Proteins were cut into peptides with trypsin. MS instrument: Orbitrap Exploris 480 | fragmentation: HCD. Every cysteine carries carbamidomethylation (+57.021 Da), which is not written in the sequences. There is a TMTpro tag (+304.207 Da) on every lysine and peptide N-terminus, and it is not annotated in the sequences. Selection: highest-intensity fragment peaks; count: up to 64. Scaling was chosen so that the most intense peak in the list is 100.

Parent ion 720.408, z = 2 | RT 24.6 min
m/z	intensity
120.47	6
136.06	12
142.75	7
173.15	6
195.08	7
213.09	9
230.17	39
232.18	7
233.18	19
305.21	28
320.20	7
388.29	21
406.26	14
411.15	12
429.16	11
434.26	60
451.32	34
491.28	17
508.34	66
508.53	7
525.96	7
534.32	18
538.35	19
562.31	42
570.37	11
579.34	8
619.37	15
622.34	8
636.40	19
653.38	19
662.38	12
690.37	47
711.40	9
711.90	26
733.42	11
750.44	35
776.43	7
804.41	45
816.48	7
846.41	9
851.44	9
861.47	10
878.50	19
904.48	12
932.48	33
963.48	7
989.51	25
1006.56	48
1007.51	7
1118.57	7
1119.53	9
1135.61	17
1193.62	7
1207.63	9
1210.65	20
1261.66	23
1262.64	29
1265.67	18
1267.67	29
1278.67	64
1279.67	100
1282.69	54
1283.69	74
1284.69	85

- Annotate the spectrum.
    451.32 y1 +K
  508.34 y2 +G
  636.40 y3 +Q
  750.44 y4 +N
  878.50 y5 +Q
  1006.56 y7 +GA
  434.26 b1 +E
  491.28 b2 +G
  562.31 b3 +A
  690.37 b4 +Q
  804.41 b5 +N
  932.48 b6 +Q
  619.37 y3-17
  733.42 y4-17
  861.47 y5-17
  406.26 a1
  534.32 a3
  662.38 a4
  904.48 a6
  711.40 precursor-18^2
  711.90 precursor-17^2
  305.21 cleaved tag

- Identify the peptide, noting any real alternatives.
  {"EGAQNQGK": 0.99}

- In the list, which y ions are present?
  y1, y2, y3, y4, y5 and y7.

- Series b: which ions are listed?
  b1, b2, b3, b4, b5 and b6.

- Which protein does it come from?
  Ribosome-binding protein 1 (RRBP1, Q9P2E9), residues 263 to 270.

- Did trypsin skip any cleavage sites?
  No missed cleavages.